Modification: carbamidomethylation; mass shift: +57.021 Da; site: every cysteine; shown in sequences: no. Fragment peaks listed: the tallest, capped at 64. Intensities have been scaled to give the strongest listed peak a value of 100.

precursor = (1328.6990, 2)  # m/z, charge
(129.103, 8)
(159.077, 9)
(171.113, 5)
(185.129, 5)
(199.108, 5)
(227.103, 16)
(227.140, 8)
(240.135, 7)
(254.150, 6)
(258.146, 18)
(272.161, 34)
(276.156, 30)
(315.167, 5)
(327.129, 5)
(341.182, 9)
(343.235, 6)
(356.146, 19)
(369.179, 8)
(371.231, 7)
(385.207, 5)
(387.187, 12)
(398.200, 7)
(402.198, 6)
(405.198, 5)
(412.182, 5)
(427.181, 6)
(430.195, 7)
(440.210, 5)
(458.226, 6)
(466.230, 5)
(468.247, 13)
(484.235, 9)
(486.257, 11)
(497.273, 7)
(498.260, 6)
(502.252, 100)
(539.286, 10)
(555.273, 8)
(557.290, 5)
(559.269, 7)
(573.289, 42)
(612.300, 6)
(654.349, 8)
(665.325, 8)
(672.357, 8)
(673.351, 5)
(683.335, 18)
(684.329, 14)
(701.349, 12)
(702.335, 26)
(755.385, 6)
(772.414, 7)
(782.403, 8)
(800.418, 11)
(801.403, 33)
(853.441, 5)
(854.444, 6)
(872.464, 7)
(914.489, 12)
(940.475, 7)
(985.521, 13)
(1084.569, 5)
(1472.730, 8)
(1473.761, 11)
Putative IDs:
#1 TGLVDASGVASLLGTTEVAIVEAPEEK, probability 99%
Mods: none
Bonds covered: 15 of 26
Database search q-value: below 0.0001
From protein: Heat shock protein 60 (hsp60, Q1K566)
Protein's organism: Neurospora crassa
Peak identities: y1-H2O (129.103); b2 (159.077); GL internal (171.113); AI internal (185.129); PE-CO internal (199.108); PE internal (227.103); b3-H2O (254.150); y2-H2O (258.146); b3 (272.161); y2 (276.156); ASGV internal (315.167); a4 (343.235); PEE internal (356.146); b4 (371.231); GLVD internal (385.207); y3-H2O (387.187); y3 (405.198); EAPE internal (427.181); b5-H2O (468.247); b5 (486.257); y4 (502.252); b6-H2O (539.286); y5-H2O (555.273); b6 (557.290); y5 (573.289); a8 (673.351); b8-H2O (683.335); y6-H2O (684.329); b8 (701.349); y6 (702.335); b9-H2O (782.403); b9 (800.418); y7 (801.403); b10-H2O (853.441); y8 (914.489); b11-H2O (940.475); y9 (985.521)

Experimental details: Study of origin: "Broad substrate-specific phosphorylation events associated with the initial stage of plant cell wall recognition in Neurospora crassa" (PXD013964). The sample was taken from Neurospora crassa. Recorded for this sample: strain: FGSC 2489; genotype: wild type; medium: Vogel's salts, pre-grown on 2% sucrose; treatment: cellobiose; dose: 0.5%; time: 2 minute. The protein sample was treated with trypsin for digestion. Instrument = Q Exactive.